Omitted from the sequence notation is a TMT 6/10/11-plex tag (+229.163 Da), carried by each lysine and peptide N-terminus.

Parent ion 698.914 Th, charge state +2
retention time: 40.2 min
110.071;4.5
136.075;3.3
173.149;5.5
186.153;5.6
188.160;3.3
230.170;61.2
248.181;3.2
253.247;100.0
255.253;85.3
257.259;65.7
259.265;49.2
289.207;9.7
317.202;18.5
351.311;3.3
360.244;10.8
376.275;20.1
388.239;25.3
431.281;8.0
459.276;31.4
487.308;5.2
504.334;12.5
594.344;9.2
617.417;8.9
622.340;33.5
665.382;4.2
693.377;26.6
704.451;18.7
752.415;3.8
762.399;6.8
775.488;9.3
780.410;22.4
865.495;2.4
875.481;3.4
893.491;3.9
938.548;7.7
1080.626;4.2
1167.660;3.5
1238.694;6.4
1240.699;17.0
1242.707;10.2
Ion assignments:
| m/z | ion |
|---|---|
| 136.075 | imm Y |
| 230.170 | cleaved tag |
| 289.207 | a1 |
| 317.202 | b1 |
| 360.244 | a2 |
| 376.275 | y1 |
| 388.239 | b2 |
| 431.281 | a3 |
| 459.276 | b3 |
| 487.308 | y2-NH3 |
| 504.334 | y2 |
| 594.344 | a4 |
| 617.417 | y3 |
| 622.340 | b4 |
| 665.382 | a5 |
| 693.377 | b5 |
| 704.451 | y4 |
| 752.415 | a6 |
| 762.399 | b6-H2O |
| 775.488 | y5 |
| 780.410 | b6 |
| 865.495 | a7 |
| 875.481 | b7-H2O |
| 893.491 | b7 |
| 938.548 | y6 |
| 1080.626 | y8 |
Call: SAAYASLQK
Confidence: secure, 99%
Modified residues: only the fixed ones; Explained intensity: 51%; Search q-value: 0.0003; Protein's organism: Pisum sativum; Precursor neutral mass: 1395.813 Da; Order not fixed by the main ion series: none

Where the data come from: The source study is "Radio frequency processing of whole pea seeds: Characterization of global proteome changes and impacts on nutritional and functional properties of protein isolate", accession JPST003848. Sample source (organism): Lathyrus oleraceus subsp. oleraceus. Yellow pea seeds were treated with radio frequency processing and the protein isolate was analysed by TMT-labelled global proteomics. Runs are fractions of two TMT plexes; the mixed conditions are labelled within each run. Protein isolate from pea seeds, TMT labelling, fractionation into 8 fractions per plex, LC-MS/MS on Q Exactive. Sample conditions: material: seed protein isolate. The proteins were cleaved with trypsin. The peptides were measured on Q Exactive.